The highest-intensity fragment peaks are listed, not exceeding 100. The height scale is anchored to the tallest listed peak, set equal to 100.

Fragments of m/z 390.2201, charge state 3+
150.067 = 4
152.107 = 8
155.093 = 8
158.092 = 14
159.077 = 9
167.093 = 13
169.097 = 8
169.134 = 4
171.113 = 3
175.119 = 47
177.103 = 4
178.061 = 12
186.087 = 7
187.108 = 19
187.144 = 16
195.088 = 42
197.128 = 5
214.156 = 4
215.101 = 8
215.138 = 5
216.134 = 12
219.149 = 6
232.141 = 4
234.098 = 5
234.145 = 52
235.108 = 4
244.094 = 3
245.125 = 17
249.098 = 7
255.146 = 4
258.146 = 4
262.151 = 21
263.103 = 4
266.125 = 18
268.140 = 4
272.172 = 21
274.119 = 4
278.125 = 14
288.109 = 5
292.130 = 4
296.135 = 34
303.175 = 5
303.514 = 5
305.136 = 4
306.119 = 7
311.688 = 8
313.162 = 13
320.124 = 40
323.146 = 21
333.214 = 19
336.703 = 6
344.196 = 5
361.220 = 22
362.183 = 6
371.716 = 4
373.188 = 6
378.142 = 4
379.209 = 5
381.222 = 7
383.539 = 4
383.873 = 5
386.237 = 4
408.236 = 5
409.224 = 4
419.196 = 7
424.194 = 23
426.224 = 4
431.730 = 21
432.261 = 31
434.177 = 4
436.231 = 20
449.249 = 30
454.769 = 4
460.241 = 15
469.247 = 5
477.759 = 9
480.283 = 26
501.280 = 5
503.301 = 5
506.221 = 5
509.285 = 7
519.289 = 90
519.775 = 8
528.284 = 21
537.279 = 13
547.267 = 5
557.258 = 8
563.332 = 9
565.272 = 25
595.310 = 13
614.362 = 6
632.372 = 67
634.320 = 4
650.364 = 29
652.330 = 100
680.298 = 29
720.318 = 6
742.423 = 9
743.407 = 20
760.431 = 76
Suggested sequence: LTGHQISAVSR
Confidence: 99%
Next best: -
Mods: none; Precursor error: +2.1 ppm; Matched intensity: 49%; Bond coverage: 10 of 10; Protein match: Lipoprotein, putative (SPO2987, Q5LP63); Stretches of unproven order: none
Fragment assignments: 175.119 (y1); 262.151 (y2); 361.220 (y3); 432.261 (y4); 519.289 (y5); 632.372 (y6); 760.431 (y7); 449.249 (y8++); 477.759 (y9++); 528.284 (y10++); 215.138 (b2); 409.224 (b4); 537.279 (b5); 650.364 (b6); 158.092 (y1-NH3); 245.125 (y2-NH3); 344.196 (y3-NH3); 501.280 (y5-H2O); 614.362 (y6-H2O); 742.423 (y7-H2O); 743.407 (y7-NH3); 371.716 (y7-H2O++); 469.247 (y9-NH3++); 519.775 (y10-NH3++); 197.128 (b2-H2O); 187.144 (a2); 381.222 (a4); 509.285 (a5); 258.146 (int(SAV)); 278.125 (int(TGH-H2O)); 296.135 (int(TGH)); 323.146 (int(GHQ)); 379.209 (int(HQI)); 424.194 (int(TGHQ)); 436.231 (int(GHQI))
Likely also present: GAGDFVSK (2+, m/z 390.70): 186.087 (b3); 234.145 (y2); 333.214 (y3); 480.283 (y4); 595.310 (y5); 652.330 (y6)

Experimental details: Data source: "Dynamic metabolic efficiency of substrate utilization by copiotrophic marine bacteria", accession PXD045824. Species in the dataset: Alteromonas macleodii and Ruegeria pomeroyi DSS-3. Experimental condition: strain: DSS-3; material: cells; medium: acetate. Digested with trypsin. Tandem mass spectra were obtained on Orbitrap Fusion.